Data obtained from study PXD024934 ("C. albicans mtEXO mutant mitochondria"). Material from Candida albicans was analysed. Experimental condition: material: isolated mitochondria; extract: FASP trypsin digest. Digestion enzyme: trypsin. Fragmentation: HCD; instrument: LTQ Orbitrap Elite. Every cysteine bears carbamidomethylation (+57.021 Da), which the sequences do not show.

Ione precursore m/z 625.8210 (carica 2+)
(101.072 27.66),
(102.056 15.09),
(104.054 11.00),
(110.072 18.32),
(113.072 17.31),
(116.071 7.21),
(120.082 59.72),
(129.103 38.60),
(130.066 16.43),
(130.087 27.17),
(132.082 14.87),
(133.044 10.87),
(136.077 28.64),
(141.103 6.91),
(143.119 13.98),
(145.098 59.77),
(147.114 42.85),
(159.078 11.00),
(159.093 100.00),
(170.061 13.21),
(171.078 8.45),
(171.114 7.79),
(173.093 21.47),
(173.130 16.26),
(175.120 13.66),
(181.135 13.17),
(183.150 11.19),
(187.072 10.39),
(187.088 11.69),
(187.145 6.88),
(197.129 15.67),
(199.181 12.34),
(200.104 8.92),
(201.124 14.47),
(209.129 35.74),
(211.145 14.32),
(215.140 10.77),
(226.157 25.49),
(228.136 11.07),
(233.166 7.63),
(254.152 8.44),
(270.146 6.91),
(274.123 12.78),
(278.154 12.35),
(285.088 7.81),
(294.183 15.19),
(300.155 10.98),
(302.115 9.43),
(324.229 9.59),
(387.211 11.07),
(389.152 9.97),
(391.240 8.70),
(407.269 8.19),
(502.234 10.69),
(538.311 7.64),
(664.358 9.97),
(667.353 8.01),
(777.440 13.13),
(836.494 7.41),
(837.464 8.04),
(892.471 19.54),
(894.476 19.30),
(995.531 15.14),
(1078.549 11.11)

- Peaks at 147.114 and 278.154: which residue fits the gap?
  Taking the difference yields 131.040, in agreement with methionine (M), residue mass 131.040.

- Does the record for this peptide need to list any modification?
  No reportable modification.

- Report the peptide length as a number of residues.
  The peptide has 10 residues.

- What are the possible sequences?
  TAWDLCLLMK
Match probability: 99%

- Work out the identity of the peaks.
  y1 (147.114) | y2 (278.154) | y3 (391.240) | y5 (664.358) | y6 (777.440) | y7 (892.471) | y8 (1078.549) | b2 (173.093) | y1-H2O (129.103) | y1-NH3 (130.087) | a2 (145.098) | LCL internal (387.211) | DLC internal (389.152) | DLCL internal (502.234) | imm(M) (104.054) | imm(C(cam)) (133.044) | imm(W) (159.093)

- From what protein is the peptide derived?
  Ornithine aminotransferase (CAR2, A0A1D8PL14), residues 378 to 387.